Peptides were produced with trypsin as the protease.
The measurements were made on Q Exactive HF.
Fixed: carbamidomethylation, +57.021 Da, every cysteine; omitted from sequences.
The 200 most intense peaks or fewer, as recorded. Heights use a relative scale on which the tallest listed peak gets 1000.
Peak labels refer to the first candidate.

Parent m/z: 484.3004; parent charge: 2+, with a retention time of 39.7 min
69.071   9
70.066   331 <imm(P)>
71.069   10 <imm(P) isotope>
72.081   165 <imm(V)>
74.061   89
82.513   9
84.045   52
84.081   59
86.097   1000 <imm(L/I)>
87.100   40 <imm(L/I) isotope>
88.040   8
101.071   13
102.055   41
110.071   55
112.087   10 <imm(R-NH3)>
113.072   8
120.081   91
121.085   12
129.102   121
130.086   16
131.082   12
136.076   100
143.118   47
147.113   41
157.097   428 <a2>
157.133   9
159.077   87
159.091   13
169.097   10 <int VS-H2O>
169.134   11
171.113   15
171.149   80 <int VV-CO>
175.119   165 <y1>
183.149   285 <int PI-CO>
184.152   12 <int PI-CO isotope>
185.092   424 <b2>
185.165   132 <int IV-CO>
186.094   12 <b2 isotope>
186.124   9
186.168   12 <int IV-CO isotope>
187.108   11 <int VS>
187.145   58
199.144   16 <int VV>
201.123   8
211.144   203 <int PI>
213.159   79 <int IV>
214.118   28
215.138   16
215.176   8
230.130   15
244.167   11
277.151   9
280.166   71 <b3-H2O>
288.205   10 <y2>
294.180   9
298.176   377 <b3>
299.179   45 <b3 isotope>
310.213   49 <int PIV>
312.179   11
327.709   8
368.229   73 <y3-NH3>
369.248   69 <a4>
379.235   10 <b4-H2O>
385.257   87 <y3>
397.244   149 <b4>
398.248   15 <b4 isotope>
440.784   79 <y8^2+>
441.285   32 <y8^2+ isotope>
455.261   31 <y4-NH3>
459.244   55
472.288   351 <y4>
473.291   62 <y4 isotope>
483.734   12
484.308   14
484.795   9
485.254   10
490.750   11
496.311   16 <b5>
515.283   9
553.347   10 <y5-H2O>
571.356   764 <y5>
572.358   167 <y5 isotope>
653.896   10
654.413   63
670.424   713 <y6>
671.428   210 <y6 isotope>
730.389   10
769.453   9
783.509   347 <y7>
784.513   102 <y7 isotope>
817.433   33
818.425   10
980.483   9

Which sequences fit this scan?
{"SPIVVSPLR": 0.99}

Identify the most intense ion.
It is imm(L/I) at m/z 86.097: the immonium ion of leucine or isoleucine.

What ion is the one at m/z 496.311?
It is b5 at m/z 496.311: the first 5 residues (SPIVV), charge 1+.

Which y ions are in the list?
y1, y2, y3, y4, y5, y6, y7 and y8.